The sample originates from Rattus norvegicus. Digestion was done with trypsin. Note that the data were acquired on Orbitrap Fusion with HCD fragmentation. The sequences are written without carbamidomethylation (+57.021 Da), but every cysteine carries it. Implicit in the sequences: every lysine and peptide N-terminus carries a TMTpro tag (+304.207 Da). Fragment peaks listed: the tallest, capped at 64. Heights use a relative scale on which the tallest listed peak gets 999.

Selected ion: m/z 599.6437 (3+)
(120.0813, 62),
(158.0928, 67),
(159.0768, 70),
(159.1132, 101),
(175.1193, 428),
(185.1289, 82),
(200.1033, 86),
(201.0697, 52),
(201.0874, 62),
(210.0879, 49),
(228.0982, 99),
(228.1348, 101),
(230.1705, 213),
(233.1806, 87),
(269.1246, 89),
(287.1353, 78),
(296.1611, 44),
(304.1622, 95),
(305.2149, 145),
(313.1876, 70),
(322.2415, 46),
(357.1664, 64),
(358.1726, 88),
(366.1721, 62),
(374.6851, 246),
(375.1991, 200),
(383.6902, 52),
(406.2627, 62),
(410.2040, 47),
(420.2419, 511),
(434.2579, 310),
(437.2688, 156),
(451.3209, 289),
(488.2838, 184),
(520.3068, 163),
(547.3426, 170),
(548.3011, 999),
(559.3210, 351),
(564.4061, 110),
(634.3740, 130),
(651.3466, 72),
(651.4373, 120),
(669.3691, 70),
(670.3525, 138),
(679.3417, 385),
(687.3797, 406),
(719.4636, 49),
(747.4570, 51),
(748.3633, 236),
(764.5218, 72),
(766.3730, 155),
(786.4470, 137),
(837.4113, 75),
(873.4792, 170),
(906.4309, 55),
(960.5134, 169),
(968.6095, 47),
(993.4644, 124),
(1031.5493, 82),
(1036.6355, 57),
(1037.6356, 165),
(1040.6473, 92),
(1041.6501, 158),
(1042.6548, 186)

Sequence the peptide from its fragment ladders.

The precursor m/z of 599.6437 at charge 3+ translates to a neutral mass of 1795.909 Da.

y series, C-terminal end first, starting from the mass of water plus a proton (19.018):
y1 175.1193: +156.1015 = R
y2 304.1622: +129.0429 = E
y3 375.1991: +71.0369 = A
y4 488.2838: +113.0847 = L/I
y5 559.3210: +71.0372 = A
y6 687.3797: +128.0587 = Q
y7 786.4470: +99.0673 = V
y8 873.4792: +87.0322 = S
y9 960.5134: +87.0342 = S
y10 1031.5493: +71.0359 = A
Spacing between the final y ion and MH+: 765.37 = an unread stretch

Beginning at a proton (1.007), read the b ions from the N-terminus:
b1 420.2419: +419.2346 = D with the terminal +304.21
b2 548.3011: +128.0592 = Q
b3 679.3417: +131.0406 = M
b4 766.3730: +87.0313 = S
b5 837.4113: +71.0383 = A

The peptide comes out as DQMSASSVQALAER, calculated mass 1795.906 Da. The steps do not tell L from I, so the letters chosen there are not shown by the ladders.

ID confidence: 0.99
Annotation:
548.3011,b(2)
420.2419,b(1)
175.1193,y(1)
687.3797,y(6)
679.3417,b(3)
559.3210,y(5)
748.3633,b(4)-H2O
375.1991,y(3)
488.2838,y(4)
873.4792,y(8)
960.5134,y(9)
520.3068,a(2)
766.3730,b(4)
305.2149,cleaved tag
670.3525,y(6)-NH3
786.4470,y(7)
993.4644,b(7)-H2O
228.1348,int. VQ
304.1622,y(2)
358.1726,y(3)-NH3
200.1033,int. QA
1031.5493,y(10)
185.1289,int. AL
287.1353,y(2)-NH3
837.4113,b(5)
651.3466,a(3)
313.1876,int. QAL
669.3691,y(6)-H2O
159.0768,int. SA
158.0928,y(1)-NH3
201.0874,int. AE
906.4309,b(6)-H2O